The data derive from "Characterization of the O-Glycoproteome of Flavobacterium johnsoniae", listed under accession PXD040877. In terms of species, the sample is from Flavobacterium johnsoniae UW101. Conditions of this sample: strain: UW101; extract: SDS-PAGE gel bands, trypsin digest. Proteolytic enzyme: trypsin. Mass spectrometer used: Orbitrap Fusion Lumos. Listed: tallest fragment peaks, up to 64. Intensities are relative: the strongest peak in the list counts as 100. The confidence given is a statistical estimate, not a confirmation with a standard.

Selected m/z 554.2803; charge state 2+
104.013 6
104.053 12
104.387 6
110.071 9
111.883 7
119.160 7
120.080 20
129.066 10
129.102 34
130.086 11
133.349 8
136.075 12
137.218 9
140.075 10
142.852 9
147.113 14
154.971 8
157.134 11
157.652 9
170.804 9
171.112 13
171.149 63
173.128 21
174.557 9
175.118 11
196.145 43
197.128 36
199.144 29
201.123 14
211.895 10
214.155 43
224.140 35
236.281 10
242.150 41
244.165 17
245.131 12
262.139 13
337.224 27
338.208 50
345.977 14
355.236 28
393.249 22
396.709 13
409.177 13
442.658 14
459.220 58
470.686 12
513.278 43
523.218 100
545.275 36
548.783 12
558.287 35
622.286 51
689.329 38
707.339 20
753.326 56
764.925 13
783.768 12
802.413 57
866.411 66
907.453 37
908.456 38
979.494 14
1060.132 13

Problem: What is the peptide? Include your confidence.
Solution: QLLMVGGM[+15.9949]DK (confidence 0.99)

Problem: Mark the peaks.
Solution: 104.053 imm M, 129.102 y1-H2O, 130.086 y1-NH3, 147.113 y1, 214.155 a2, 224.140 b2-H2O, 242.150 b2, 262.139 y2, 337.224 b3-H2O, 338.208 b3-NH3, 355.236 b3, 409.177 y3, 459.220 y5-CH4SO, 523.218 y5, 545.275 precursor-H2O(2+), 558.287 y6-CH4SO, 622.286 y6, 689.329 y7-CH4SO, 753.326 y7, 802.413 y8-CH4SO, 866.411 y8, 979.494 y9

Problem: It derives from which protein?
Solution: Aspartate--tRNA ligase (aspS, A5FKJ2), residues 202 to 211.

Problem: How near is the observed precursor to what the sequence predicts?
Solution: Compared with the calculated m/z (554.2805), the error amounts to -0.3 ppm.